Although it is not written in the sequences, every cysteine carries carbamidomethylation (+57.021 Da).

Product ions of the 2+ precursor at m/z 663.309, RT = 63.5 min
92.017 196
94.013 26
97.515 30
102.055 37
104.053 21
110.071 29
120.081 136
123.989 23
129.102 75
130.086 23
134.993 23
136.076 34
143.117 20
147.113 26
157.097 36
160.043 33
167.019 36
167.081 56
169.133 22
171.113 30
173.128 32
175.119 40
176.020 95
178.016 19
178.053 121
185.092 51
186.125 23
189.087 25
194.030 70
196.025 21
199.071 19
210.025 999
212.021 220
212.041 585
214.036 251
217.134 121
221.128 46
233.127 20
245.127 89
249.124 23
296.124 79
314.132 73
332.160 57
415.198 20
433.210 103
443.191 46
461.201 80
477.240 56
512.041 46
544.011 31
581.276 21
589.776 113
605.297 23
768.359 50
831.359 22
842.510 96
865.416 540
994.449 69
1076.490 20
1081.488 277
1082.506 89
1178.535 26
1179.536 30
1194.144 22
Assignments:
- 175.119: y1
- 477.240: y4
- 605.297: y5
- 768.359: y6
- 865.416: y7
- 433.210: y7++
- 994.449: y8
- 1081.488: y9
- 1178.535: y10
- 589.776: y10++
- 245.127: b2
- 332.160: b3
- 461.201: b4
- 443.191: b4-H2O
- 831.359: b7-H2O
- 217.134: a2
- 296.124: internal PSE-H2O
- 314.132: internal PSE
- 102.055: E immonium
- 120.081: F immonium
- 136.076: Y immonium
- 1179.536: y10 M+1
Peptide candidates:
1) FPSEPYQSQSR, confident, 99%
Formula: C58H84N16O20; Backbone bonds with an ion: 8 of 10; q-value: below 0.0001

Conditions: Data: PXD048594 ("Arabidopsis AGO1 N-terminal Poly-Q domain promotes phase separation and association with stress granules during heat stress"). Taxon: Arabidopsis thaliana. The sample: material: seedlings, GFP immunoprecipitate. The digest was prepared with trypsin. Note that the instrument was Q Exactive Plus.